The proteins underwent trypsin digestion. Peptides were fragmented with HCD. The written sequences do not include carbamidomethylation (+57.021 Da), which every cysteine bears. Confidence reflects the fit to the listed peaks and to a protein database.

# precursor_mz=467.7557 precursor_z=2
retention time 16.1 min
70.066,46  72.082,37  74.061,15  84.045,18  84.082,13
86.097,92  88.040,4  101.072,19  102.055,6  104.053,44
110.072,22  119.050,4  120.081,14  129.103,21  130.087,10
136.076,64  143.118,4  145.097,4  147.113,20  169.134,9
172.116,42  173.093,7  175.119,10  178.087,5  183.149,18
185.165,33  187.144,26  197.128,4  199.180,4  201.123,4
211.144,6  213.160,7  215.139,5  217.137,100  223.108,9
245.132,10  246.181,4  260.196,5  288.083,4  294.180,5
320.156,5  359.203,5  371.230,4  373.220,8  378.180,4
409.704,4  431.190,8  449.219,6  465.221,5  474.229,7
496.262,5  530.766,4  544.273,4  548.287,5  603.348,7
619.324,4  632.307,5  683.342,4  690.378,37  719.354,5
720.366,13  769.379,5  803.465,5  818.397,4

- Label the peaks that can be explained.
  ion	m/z
a2	217.137
imm(L/I)	86.097
imm(M)	104.053
y6	690.378
y1-H2O	129.103
y1	147.113
imm(Q)	101.072
imm(Q-NH3)	84.045
imm(K-NH3)	84.082
y1-NH3	130.087
b2	245.132
SSQQ internal	431.190
y5	603.348
y7	803.465
y2	260.196
y3-NH3	371.230

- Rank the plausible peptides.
  MISSQQLK
Probability correct: 99%
Could also be: none found

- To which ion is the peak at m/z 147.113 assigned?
  For m/z 147.113, the assignment is y1: the last residue (K), charge 1+.